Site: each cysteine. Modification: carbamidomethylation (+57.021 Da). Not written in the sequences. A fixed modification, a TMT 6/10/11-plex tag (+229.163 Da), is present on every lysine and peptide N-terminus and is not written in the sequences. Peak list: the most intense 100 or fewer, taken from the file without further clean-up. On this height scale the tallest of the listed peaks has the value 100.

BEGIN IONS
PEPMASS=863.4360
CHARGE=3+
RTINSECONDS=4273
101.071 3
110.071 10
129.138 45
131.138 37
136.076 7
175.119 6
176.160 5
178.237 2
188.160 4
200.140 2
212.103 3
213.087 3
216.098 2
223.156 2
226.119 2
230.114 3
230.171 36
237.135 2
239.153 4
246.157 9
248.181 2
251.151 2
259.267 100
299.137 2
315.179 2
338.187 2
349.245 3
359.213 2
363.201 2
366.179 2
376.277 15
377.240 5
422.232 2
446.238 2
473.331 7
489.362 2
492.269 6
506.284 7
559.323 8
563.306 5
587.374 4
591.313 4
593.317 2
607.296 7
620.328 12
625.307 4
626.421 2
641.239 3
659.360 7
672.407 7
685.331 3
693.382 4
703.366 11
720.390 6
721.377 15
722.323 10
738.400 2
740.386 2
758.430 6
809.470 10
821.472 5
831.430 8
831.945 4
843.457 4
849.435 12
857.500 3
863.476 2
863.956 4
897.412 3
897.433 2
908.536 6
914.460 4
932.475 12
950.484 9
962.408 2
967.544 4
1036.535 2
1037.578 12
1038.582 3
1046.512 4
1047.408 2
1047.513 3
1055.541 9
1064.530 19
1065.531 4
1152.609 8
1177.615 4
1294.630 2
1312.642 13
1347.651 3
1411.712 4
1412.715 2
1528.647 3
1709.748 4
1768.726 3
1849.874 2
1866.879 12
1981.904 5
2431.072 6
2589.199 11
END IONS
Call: FEGGTQTNIVCDEVHILAEAR, probability 0.99
Modifications: only the fixed ones; Calculated monoisotopic mass: 2587.2903 Da; Precursor mass error: -1.6 ppm; Intensity explained: 52%; Protein: Uncharacterized protein YqjE (yqjE, P54542)
Peak assignments:
m/z 129.138: reporter ion
m/z 131.138: reporter ion
m/z 230.171: tag ion
m/z 1064.530: b8
m/z 721.377: b5
m/z 1312.642: y11
m/z 620.328: b4
m/z 1037.578: y9
m/z 932.475: b7-H2O
m/z 849.435: b6
m/z 703.366: b5-H2O
m/z 110.071: immonium H
m/z 809.470: y7
m/z 950.484: b7
m/z 246.157: y2
m/z 831.430: b6-H2O
m/z 1152.609: y10
m/z 559.323: y5
m/z 506.284: b2
m/z 672.407: y6
m/z 908.536: y8
m/z 175.119: y1
m/z 377.240: b1
m/z 563.306: b3
m/z 1177.615: b9
m/z 693.382: a5
m/z 1065.531: b8 isotope
m/z 1411.712: y12
m/z 1046.512: b8-H2O
m/z 1047.513: b8-H2O isotope
m/z 349.245: a1
m/z 101.071: immonium Q
m/z 1038.582: y9 isotope
m/z 216.098: GGT internal
m/z 446.238: y4
m/z 1036.535: a8
m/z 366.179: EVH internal
m/z 1294.630: y11-H2O
m/z 1412.715: y12 isotope

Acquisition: Species: Bacillus subtilis PY79. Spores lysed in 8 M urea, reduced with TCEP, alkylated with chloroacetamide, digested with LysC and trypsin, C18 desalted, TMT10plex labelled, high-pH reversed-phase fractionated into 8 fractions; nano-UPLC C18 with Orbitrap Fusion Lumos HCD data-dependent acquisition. Recorded for this sample: strain: PY79; material: mature spores; extract: high pH reversed-phase peptide fraction; fraction: 2. Digestion enzyme: trypsin.